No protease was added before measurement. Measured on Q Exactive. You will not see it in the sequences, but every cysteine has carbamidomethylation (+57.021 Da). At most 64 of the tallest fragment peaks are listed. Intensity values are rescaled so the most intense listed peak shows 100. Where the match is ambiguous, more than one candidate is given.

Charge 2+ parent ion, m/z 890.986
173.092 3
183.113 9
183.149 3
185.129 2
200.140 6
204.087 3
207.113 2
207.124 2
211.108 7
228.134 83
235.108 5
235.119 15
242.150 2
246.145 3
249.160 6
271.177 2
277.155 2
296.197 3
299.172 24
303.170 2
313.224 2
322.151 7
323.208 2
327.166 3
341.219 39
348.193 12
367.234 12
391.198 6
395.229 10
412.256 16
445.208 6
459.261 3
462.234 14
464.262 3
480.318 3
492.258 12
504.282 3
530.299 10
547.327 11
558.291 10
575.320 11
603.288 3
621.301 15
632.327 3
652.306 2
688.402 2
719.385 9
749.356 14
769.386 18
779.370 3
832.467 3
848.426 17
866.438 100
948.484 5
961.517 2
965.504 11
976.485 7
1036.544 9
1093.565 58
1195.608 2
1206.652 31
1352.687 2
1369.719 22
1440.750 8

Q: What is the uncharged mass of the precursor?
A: Neutral mass = 2 × (m/z − 1.00728) = 1779.957 Da.

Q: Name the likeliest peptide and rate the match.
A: LNLAYIGAVPHSGIEQV
Certainty: 99%
Next best: none close

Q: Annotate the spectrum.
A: {"185.129": "internal LA", "200.140": "a2", "207.113": "internal AY-CO", "207.124": "internal PH-CO", "211.108": "b2-NH3", "228.134": "b2", "235.108": "internal AY", "235.119": "internal PH", "242.150": "internal IGA", "246.145": "y2", "249.160": "internal YI-CO", "277.155": "internal YI", "299.172": "internal NLA", "313.224": "a3", "322.151": "internal PHS", "323.208": "b3-H2O", "341.219": "b3", "348.193": "internal LAY", "395.229": "b4-NH3", "412.256": "b4", "462.234": "internal NLAY", "492.258": "internal PHSGI", "547.327": "a5", "558.291": "b5-NH3", "575.320": "b5", "621.301": "internal PHSGIE", "632.327": "y6", "688.402": "b6", "769.386": "y7", "848.426": "y8-H2O", "866.438": "y8", "948.484": "y9-NH3", "965.504": "y9", "1036.544": "y10", "1093.565": "y11", "1206.652": "y12", "1352.687": "y13-NH3", "1369.719": "y13", "1440.750": "y14"}